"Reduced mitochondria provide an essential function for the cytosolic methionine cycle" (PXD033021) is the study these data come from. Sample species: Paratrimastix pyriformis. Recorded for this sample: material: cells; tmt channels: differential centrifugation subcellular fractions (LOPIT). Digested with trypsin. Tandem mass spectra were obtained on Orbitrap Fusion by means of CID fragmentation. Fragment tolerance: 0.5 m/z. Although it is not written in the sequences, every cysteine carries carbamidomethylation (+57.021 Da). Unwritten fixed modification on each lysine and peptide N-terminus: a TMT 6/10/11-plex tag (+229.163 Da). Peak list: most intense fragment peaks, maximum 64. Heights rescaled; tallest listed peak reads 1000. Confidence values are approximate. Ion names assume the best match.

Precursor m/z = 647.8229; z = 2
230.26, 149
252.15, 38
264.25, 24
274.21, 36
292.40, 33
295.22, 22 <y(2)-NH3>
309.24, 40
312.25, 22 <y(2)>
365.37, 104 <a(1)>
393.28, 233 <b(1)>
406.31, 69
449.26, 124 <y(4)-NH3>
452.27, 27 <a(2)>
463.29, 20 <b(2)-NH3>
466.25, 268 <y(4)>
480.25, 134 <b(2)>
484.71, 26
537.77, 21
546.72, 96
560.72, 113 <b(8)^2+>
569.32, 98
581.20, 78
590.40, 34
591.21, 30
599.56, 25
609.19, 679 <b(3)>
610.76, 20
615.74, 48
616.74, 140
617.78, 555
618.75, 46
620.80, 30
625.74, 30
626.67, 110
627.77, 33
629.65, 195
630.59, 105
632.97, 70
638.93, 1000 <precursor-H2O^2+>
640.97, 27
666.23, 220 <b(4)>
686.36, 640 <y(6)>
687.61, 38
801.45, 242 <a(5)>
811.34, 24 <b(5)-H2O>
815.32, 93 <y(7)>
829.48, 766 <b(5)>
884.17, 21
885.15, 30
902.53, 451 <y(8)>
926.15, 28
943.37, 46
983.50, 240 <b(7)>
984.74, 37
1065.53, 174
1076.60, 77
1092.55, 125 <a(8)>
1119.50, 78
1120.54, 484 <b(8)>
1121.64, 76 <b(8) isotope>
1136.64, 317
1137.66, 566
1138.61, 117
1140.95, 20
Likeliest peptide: YSEGYPGHR
Estimated probability: 99%
Modifications: only the fixed ones